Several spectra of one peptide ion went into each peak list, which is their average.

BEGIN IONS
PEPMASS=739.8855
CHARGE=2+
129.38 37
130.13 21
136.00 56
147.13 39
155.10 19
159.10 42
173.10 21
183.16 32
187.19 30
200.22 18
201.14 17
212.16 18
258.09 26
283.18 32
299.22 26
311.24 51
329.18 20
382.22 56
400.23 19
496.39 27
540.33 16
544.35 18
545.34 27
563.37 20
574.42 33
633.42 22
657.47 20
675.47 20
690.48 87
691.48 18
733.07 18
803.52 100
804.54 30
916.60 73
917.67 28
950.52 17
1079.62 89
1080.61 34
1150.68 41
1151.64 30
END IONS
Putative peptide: EAGAAYIIGHSYVK
Est. probability: 99%
Mods: none; Calculated monoisotopic mass: 1477.7565 Da; Share of listed intensity explained: 74%; Bonds covered: 11 of 13; Order taken from the database: S11-V13
Fragment matches:
ion	m/z
y7	803.52
y9	1079.62
y6	690.48
y8	916.60
immonium Y	136.00
b5-H2O	382.22
b4-H2O	311.24
y10	1150.68
y1	147.13
y9 isotope	1080.61
b2-H2O	183.16
y10 isotope	1151.64
y7 isotope	804.54
y8 isotope	917.67
b6-H2O	545.34
y4	496.39
b3	258.09
y5	633.42
a2	173.10
y13 2+	675.47
b4	329.18
b6	563.37
b5	400.23
y6 isotope	691.48
b2	201.14
y9 2+	540.33

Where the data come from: The sample comes from Zea mays. Dissociation method: HCD. The fragment scans are low resolution (about ±0.5 m/z).